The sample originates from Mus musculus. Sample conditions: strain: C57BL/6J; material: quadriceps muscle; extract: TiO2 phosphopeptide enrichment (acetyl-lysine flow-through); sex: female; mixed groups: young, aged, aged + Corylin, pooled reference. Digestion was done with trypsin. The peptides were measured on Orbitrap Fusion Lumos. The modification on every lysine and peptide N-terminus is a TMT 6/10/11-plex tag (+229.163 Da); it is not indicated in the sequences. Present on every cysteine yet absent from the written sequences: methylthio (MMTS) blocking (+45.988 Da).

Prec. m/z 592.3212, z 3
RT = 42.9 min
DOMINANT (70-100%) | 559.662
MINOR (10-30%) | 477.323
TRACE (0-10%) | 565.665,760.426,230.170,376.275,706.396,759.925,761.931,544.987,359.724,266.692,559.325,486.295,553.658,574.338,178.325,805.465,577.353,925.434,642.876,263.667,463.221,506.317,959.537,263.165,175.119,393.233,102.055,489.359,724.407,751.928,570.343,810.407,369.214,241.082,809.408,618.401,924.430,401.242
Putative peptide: YLAEVAT[Phospho]GEKR, high
Calculated monoisotopic mass: 1773.9432 Da | Explained intensity: 64% | Cleavages seen: 8 of 10 | From protein: 14-3-3 protein gamma (Ywhag, P61982) | Neutral mass: 1773.942 Da | Order taken from the database: A6-T7, G8-E9
Marked peaks:
102.055	E immonium
175.119	y1
230.170	intact tag
266.692	y2++
359.724	y4++
393.233	b1
401.242	y5-H3PO4++
486.295	y7-H3PO4++
506.317	b2
559.662	precursor-H3PO4+++
577.353	b3
642.876	y10-H3PO4++
706.396	b4
751.928	b10-H3PO4++
805.465	b5
959.537	b7-H3PO4